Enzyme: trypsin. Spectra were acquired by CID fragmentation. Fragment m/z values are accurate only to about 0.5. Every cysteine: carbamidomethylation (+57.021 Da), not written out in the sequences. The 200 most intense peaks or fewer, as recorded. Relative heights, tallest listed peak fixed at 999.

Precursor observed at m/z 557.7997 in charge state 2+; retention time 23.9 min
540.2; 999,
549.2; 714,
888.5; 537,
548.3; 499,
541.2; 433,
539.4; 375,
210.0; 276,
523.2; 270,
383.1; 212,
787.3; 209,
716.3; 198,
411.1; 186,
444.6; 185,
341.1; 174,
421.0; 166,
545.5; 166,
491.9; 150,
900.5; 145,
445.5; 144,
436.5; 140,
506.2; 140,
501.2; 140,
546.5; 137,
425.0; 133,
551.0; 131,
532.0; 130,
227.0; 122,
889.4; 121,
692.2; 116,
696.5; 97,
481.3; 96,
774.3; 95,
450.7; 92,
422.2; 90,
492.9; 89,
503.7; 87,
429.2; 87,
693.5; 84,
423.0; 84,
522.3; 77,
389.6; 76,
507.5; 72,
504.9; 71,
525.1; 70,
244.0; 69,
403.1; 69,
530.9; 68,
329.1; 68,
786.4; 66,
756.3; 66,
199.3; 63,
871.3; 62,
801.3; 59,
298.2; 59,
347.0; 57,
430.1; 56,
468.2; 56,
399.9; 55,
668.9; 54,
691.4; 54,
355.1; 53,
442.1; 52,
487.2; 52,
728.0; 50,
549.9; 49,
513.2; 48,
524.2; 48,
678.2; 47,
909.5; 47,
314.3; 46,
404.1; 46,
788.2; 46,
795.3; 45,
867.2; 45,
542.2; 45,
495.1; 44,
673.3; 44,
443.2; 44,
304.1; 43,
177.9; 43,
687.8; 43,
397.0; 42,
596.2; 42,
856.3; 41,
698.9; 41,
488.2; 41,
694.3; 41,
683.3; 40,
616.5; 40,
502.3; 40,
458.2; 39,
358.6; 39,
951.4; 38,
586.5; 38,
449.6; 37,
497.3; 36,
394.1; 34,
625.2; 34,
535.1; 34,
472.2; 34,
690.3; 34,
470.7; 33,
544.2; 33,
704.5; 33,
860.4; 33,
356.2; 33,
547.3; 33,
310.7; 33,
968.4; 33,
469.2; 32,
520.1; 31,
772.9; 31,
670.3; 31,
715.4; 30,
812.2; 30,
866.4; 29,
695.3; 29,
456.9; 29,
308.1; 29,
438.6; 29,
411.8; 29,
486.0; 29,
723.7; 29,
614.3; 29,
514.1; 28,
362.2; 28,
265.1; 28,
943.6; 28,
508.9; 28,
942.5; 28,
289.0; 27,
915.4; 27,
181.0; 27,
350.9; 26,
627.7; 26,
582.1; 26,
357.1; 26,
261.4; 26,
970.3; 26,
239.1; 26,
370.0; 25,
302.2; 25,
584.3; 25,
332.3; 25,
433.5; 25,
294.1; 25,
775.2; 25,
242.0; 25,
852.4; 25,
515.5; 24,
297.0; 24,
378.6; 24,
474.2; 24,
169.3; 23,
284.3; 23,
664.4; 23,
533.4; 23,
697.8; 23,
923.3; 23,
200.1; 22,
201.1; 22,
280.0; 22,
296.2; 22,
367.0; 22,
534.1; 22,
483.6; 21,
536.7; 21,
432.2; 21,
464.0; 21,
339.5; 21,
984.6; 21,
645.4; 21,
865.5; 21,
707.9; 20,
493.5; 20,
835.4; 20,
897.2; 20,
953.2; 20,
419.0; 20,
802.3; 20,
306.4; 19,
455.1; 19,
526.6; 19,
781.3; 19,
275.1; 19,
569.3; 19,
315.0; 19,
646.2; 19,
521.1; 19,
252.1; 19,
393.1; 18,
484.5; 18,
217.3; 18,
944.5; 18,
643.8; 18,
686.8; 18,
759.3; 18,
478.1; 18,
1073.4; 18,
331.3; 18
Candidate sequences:
1. IISQACTPPK | 99%
Chemical formula: C48H83N13O15S | Error: -0.3 ppm | Bond coverage: 6 of 9 | Neutral mass: 1113.585 Da | Order not shown by the fragments: Q4-A5, C6-T7
Fragment assignments:
prec-H2O^2	549.2
y8	888.5
y3	341.1
y9^2	501.2
b2 or y2-NH3	227.0
y8+i	889.4
b7	774.3
b5	513.2
b3	314.3
b9	968.4
b7+i	775.2
b3-H2O	296.2